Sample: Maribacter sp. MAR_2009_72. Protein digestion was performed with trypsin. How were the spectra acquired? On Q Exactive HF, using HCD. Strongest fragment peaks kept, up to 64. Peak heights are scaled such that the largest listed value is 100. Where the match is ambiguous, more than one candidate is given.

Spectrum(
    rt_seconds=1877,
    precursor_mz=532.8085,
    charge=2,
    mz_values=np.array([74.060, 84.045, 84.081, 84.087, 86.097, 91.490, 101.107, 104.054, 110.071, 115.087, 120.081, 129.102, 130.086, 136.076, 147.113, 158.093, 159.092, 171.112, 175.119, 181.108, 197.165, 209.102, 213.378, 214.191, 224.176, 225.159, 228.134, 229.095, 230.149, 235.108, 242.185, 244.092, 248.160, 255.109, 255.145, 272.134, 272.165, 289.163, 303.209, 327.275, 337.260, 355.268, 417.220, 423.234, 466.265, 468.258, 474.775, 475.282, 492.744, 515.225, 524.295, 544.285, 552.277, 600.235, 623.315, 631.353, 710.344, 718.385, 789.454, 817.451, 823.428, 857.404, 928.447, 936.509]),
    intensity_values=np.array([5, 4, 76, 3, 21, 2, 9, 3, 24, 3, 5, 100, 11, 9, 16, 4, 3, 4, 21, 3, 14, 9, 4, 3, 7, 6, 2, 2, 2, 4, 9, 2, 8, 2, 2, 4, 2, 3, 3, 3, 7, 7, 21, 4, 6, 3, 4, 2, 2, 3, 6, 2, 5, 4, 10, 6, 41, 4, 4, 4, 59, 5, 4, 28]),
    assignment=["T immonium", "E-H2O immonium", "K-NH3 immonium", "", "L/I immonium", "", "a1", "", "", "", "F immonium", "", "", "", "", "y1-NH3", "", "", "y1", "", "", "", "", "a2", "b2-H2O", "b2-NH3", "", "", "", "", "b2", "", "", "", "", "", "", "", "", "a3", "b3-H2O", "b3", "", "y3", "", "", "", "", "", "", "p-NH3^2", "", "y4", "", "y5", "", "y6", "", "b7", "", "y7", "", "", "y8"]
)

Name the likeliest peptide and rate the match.
KLISAEFTR
ID confidence: confident